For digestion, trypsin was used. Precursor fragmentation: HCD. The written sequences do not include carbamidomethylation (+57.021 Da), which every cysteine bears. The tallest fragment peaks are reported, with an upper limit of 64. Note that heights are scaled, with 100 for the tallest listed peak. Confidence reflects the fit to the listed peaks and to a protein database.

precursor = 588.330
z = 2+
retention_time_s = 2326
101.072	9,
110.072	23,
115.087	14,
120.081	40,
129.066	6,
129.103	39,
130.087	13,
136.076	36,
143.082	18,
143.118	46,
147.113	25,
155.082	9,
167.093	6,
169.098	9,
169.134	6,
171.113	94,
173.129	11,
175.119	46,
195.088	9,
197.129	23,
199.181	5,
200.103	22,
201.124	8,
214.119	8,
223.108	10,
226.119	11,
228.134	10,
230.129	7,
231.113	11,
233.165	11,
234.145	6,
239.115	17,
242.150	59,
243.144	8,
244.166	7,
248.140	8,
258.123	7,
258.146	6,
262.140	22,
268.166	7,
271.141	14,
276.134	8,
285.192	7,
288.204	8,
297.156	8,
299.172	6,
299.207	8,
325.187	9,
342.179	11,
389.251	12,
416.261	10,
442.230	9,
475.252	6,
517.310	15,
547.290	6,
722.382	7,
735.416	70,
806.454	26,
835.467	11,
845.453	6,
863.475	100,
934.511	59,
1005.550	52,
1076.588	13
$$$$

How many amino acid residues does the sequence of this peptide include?
12 residues.

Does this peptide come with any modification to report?
None to report.

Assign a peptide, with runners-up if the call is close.
VAAAGAFAQTLR
Estimated confidence: 99%

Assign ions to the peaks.
imm Q: 101.072
internal-AA-CO: 115.087
imm F: 120.081
internal-AG: 129.066
internal-AA: 143.082
a2: 143.118
b2: 171.113
y1: 175.119
internal-AQ: 200.103
internal-AAA: 214.119
b3: 242.150
internal-AAAG: 271.141
internal-GAF: 276.134
y2: 288.204
y3: 389.251
y4: 517.310
y6: 735.416
y7: 806.454
y8: 863.475
y9: 934.511
y10: 1005.550
y11: 1076.588

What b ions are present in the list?
b2 and b3.

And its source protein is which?
MHC class II regulatory factor RFX1 (RFX1, P22670, Homo sapiens), residues 738 to 749.